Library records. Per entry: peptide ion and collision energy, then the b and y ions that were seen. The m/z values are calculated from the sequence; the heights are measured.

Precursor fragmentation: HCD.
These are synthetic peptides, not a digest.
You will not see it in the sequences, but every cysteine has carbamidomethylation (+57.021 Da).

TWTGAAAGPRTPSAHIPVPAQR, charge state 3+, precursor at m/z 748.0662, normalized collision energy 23
175.119	5	y1
288.134	8	b2
389.182	3	b3
459.269	3	y8^2
588.278	3	b6
667.389	88	y6
731.863	47	b15^2
763.931	4	y14^2
780.473	4	y7
788.405	100	b16^2
792.442	15	y15^2
827.960	9	y16^2
863.479	9	y17^2
886.466	6	b18^2
927.508	12	y19^2
978.032	27	y20^2
1325.660	3	b14

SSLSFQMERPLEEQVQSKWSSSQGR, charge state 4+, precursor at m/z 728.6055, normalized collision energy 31
175.071	36	b2
175.119	11	y1
232.140	4	y2
288.155	10	b3
360.199	4	y3
375.187	12	b4
404.191	2	y7^2
447.231	7	y4
468.238	8	y8^2
511.754	9	y9^2
534.263	13	y5
575.784	8	y10^2
621.295	36	y6
625.318	12	y11^2
650.314	2	b6
668.008	7	y17^3
689.347	7	y12^2
702.349	4	b18^3
703.343	4	b12^2
711.022	11	y18^3
753.868	4	y13^2
754.703	27	y19^3
781.355	2	b7
797.389	33	y20^3
807.374	55	y7
818.390	5	y14^2
846.412	40	y21^3
875.422	100	y22^3
913.117	20	y23^3
923.458	10	y16^2
935.469	11	y8
1022.501	21	y9
1066.499	3	b9
1131.550	3	y19^2
1150.560	13	y10
1249.628	5	y11

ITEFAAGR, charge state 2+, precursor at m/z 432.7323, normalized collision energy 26
175.119	4	y1
215.139	24	b2
232.140	7	y2
261.145	2	y5^2
303.178	11	y3
344.182	2	b3
374.215	27	y4
521.283	54	y5
650.326	100	y6
751.373	71	y7

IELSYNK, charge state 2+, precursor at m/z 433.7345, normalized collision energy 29
147.113	7	y1
243.134	61	b2
256.129	1	y4^2
261.156	38	y2
312.671	1	y5^2
356.218	1	b3
424.219	22	y3
511.251	44	y4
624.335	100	y5
753.378	62	y6

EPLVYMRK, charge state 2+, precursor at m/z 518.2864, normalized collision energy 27
147.113	3	y1
227.103	2	b2
299.163	1	y4^2
303.214	7	y2
340.187	2	b3
348.697	8	y5^2
405.239	15	y6^2
434.254	25	y3
439.255	3	b4
453.765	22	y7^2
597.318	100	y4
696.386	29	y5
809.470	20	y6
889.460	5	b7
906.523	1	y7